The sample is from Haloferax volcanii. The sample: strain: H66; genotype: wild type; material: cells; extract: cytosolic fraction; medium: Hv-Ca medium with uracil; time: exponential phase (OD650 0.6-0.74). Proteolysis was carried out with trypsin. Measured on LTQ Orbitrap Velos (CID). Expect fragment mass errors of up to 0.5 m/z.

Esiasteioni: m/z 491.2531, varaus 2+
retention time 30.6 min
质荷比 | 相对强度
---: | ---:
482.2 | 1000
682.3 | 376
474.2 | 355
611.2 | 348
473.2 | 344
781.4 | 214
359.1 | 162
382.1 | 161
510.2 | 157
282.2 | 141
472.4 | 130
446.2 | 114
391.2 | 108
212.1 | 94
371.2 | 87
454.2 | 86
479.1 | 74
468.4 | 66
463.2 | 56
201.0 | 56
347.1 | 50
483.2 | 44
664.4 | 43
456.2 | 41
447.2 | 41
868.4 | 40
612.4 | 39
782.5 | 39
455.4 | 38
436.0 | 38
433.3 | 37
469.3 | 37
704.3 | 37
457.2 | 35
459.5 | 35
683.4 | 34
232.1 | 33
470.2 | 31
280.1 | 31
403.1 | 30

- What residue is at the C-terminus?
  Arginine, R.

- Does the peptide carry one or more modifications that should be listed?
  No.

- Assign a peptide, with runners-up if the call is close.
  LSVATYDGR (confidence 0.99)

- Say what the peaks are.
  201.0: b2
232.1: y2
282.2: b3-H2O
347.1: y3
371.2: b4
382.1: y7-H2O++
391.2: y7++
454.2: b5-H2O
472.4: b5
482.2: precursor-H2O++
510.2: y4
611.2: y5
612.4: y5 M+1
664.4: y6-H2O
682.3: y6
683.4: y6 M+1
781.4: y7
782.5: y7 M+1
868.4: y8